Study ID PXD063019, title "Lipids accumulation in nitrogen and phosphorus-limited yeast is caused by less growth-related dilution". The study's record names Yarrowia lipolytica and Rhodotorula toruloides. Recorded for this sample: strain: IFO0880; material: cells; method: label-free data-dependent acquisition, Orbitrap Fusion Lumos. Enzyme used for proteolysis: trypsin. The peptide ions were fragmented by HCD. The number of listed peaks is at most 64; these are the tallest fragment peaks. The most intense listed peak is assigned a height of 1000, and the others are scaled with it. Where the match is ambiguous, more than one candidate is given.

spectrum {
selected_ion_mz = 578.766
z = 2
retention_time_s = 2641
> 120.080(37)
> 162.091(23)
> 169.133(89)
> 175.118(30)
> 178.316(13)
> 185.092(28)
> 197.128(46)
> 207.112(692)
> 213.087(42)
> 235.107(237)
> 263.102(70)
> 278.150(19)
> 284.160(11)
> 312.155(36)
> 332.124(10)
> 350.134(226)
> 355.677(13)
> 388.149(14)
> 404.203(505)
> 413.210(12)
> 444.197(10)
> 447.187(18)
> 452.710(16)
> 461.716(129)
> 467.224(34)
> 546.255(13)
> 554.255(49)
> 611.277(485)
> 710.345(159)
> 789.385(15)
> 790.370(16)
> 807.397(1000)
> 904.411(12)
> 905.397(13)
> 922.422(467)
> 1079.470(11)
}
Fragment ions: 807.397 y7 | 207.112 a2 | 404.203 y7++ | 611.277 y5 | 922.422 y8 | 235.107 b2 | 350.134 b3 | 710.345 y6 | 461.716 y8++ | 169.133 int. PV-CO | 263.102 int. FD | 554.255 y4 | 197.128 int. PV | 213.087 int. DP | 120.080 immonium F | 312.155 int. DPV | 467.224 y3 | 175.118 y1 | 185.092 int. DP-CO | 447.187 b4 | 790.370 y7-NH3 | 452.710 y8-H2O++ | 789.385 y7-H2O | 355.677 y6++ | 905.397 y8-NH3 | 546.255 b5 | 904.411 y8-H2O | 332.124 b3-H2O
First choice: SFDPVGSYER
Estimated confidence: 99%
Modified residues: none | Molecular formula: C51H73N13O18 | Calculated monoisotopic mass: 1155.5197 Da | Bond coverage: 7 of 9 | Observed mass: 1155.517 Da | Peptide ends: one end was not made by the enzyme